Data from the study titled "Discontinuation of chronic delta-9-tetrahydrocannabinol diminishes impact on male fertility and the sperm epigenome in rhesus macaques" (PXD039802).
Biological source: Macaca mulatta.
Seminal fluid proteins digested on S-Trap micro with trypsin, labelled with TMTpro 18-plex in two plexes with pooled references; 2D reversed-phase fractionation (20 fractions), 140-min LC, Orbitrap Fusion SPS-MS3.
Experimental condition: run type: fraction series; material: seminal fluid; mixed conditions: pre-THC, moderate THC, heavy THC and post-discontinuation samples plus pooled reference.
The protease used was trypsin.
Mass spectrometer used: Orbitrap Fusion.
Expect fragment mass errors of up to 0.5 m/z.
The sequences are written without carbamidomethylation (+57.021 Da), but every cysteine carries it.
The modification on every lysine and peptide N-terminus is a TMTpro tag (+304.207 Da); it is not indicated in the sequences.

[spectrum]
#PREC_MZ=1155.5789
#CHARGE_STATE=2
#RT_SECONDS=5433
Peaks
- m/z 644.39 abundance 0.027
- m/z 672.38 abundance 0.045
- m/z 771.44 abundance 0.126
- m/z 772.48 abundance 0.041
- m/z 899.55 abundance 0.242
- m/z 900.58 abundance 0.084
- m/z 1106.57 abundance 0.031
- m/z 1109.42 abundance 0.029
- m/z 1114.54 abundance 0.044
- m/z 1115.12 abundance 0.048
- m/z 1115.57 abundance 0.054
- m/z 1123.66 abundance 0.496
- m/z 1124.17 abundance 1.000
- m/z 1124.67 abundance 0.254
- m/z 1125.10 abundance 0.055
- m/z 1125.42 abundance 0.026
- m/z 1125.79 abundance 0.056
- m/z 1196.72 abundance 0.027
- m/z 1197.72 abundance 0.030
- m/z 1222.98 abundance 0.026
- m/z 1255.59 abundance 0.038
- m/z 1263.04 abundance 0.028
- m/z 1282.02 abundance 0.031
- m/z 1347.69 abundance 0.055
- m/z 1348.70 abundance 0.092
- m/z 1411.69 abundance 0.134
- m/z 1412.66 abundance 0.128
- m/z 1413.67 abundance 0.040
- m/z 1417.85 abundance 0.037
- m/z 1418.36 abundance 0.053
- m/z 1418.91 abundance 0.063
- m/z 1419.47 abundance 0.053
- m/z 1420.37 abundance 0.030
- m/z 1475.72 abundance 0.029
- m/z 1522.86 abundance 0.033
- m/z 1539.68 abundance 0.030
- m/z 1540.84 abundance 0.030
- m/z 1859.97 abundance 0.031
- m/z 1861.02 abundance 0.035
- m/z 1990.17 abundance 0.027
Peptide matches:
#1 GYFVQPTVFSNVTDEM(ox)R: 90%
Modified residues: oxidation on M16
Formula: C97[13C]7H157N23[15N]2O32S
Precursor error: +4.7 ppm
Cleavages seen: 5 of 16
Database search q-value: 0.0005
Order taken from the database: G1-F3, P6-V8, F9-D14, E15-R17
Ion assignments: 1114.54 (y9) | 1411.69 (y12) | 1539.68 (y13) | 672.38 (b3) | 771.44 (b4) | 899.55 (b5) | 1196.72 (b8) | 1859.97 (b14) | 1522.86 (y13-NH3) | 644.39 (a3) | 772.48 (b4+i) | 900.58 (b5+i) | 1412.66 (y12+i) | 1540.84 (y13+i) | 1861.02 (b14+i)